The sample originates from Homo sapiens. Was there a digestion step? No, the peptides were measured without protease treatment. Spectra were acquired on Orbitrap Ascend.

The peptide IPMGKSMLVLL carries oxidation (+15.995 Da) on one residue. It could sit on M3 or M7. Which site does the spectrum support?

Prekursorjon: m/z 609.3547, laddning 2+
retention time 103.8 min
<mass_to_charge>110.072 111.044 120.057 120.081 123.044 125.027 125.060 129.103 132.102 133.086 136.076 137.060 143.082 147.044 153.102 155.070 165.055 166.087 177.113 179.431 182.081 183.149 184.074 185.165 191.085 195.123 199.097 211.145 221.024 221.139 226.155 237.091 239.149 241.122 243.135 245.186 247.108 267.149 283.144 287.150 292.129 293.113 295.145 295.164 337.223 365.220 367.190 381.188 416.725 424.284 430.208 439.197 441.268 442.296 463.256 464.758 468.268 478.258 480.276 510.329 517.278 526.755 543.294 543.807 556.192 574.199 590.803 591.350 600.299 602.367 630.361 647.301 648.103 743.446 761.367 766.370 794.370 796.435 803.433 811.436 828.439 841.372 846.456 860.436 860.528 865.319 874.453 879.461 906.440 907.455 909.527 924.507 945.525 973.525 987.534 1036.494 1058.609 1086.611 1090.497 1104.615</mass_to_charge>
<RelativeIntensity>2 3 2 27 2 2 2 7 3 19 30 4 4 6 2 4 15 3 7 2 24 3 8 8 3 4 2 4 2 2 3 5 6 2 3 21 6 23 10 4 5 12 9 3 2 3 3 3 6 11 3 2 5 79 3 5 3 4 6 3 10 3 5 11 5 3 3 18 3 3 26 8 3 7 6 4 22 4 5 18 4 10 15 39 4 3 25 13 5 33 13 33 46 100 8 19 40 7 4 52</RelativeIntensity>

Judged by b5 at 543.294 and y8 at 860.528, the fit is to M3 and not to M7. Modification site M3, peptide IPM(+15.99)GKSMLVLL.

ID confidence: high, 98%
Fragment matches: {"132.102": "y1", "183.149": "a2", "211.145": "b2", "245.186": "y2", "381.188": "b7^2", "478.258": "b9-H2O^2", "543.294": "b5", "543.807": "b10^2", "761.367": "b7", "846.456": "a8", "860.528": "y8", "874.453": "b8", "909.527": "b9-CH4SO", "945.525": "a9", "973.525": "b9", "1058.609": "a10", "1086.611": "b10", "1104.615": "y10"}